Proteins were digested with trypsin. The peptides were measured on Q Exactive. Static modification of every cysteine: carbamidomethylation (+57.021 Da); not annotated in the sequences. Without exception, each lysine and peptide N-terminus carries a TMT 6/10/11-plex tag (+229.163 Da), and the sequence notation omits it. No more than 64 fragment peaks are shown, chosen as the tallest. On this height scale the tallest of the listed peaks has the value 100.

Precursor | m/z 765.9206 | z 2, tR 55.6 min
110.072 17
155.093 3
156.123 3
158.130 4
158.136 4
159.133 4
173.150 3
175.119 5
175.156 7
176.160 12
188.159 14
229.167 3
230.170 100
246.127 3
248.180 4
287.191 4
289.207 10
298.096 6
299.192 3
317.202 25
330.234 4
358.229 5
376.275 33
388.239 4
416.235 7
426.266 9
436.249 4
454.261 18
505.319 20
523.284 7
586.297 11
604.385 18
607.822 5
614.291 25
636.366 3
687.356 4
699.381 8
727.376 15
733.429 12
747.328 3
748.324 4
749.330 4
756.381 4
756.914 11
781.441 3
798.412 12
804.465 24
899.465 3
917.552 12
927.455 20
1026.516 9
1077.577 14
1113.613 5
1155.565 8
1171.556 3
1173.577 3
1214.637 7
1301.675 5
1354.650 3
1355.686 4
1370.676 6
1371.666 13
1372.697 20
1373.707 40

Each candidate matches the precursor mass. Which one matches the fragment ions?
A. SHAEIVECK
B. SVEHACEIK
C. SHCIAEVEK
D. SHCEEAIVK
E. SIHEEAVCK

Candidate C, SHCIAEVEK.

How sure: 99%
Marked peaks:
m/z 110.072: imm. H
m/z 230.170: tag ion
m/z 289.207: a1
m/z 298.096: internal HC
m/z 317.202: b1
m/z 376.275: y1
m/z 426.266: a2
m/z 436.249: b2-H2O
m/z 454.261: b2
m/z 505.319: y2
m/z 586.297: a3
m/z 604.385: y3
m/z 607.822: y8^2+
m/z 614.291: b3
m/z 699.381: a4
m/z 727.376: b4
m/z 733.429: y4
m/z 756.914: p-H2O^2+
m/z 798.412: b5
m/z 804.465: y5
m/z 899.465: a6
m/z 917.552: y6
m/z 927.455: b6
m/z 1026.516: b7
m/z 1077.577: y7
m/z 1155.565: b8
m/z 1214.637: y8